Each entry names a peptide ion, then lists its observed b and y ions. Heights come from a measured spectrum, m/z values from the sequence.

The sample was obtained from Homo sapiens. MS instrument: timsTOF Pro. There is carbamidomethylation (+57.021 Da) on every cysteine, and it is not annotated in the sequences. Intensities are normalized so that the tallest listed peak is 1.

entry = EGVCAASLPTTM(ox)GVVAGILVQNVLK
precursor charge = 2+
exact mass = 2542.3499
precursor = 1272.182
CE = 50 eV
#m/z Height label
260.197 1.000 y2
473.308 0.447 y4
517.208 0.309 b5
588.245 0.585 b6
601.367 0.745 y5
675.277 0.351 b7
700.435 0.894 y6
788.361 0.958 b8
813.519 0.117 y7
983.625 0.287 y9
1054.662 0.585 y10
1087.509 0.479 b11
1234.544 0.606 b12
1560.740 0.468 b16

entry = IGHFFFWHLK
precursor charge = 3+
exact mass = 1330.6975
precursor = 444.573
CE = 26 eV
#m/z Height label
397.256 0.931 y3
455.240 0.778 b4
583.335 0.778 y4
602.309 1.000 b5
730.404 0.833 y5
749.377 0.361 b6
1024.540 0.611 y7
1072.515 0.444 b8

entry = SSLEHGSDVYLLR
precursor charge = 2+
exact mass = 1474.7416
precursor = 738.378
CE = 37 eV
#m/z Height label
288.203 0.660 y2
401.287 0.717 y3
417.198 0.858 b4
554.257 0.755 b5
564.350 0.651 y4
611.278 0.576 b6
663.419 0.415 y5
778.446 0.123 y6
813.337 0.934 b8
865.478 0.585 y7
912.406 0.566 b9
922.499 1.000 y8
1059.558 0.321 y9
1075.469 0.321 b10
1301.637 0.387 b12